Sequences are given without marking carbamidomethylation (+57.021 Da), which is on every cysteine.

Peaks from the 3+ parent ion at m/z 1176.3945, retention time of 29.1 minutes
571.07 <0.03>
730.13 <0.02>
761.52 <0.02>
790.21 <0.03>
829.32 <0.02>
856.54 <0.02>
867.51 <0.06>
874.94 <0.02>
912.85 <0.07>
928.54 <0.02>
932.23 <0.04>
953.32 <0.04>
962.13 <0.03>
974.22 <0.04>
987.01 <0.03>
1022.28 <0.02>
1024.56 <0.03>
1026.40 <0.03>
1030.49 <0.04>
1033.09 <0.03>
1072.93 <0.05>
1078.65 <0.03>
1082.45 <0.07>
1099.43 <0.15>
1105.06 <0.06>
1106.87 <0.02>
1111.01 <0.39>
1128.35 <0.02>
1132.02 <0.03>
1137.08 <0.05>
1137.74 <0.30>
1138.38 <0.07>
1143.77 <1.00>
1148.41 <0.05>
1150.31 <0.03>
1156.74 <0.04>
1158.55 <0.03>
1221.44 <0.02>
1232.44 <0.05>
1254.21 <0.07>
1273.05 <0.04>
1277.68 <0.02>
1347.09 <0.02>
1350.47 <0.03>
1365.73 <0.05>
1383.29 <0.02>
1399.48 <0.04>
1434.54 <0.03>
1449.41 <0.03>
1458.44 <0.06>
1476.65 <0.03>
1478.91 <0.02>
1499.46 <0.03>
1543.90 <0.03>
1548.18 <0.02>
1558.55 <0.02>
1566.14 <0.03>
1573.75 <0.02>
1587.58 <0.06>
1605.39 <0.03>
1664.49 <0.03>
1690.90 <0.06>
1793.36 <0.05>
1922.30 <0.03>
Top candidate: IAKEEES[Phospho]EEES[Phospho]NEEEEEDDEEESES[Phospho]EAK
Assignment confidence: 70%
Runners-up: IAKEEES[Phospho]EEES[Phospho]NEEEEEDDEEES[Phospho]ESEAK [25%]
The peaks do not settle the modification site.
Protein: SWI/SNF-related matrix-associated actin-dependent regulator of chromatin subfamily A member 2 (Smarca2, Q6DIC0)
Residues: 1493-1520
Species: Mus musculus
Observed mass: 3526.162 Da
Labelled peaks (top candidate):
* 1143.77 = prec-H3PO4+++
* 1137.74 = y18++
* 1099.43 = b18-H3PO4++ or y9-H2O
* 912.85 = b15-H3PO4++
* 1690.90 = b27++
* 1148.41 = b18++
* 1232.44 = y10
* 1156.74 = b19-H3PO4++
* 1399.48 = b22++
* 932.23 = y15++
* 1605.39 = y13
* 1026.40 = b16++
* 1664.49 = b13
* 1350.47 = b22-H3PO4++
* 1221.44 = b20-H3PO4++
* 1478.91 = y23++
* 730.13 = y6

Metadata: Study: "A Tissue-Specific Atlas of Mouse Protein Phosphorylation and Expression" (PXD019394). Material from Mus musculus was analysed. Sample conditions: run type: fraction series; material: testis; extract: phosphopeptides, SCX-IMAC enrichment; fraction: 2. Peptides were generated by digestion with trypsin. Instrument and fragmentation method: LTQ Orbitrap, CID. Low-resolution MS/MS; allow 0.5 m/z on fragment masses.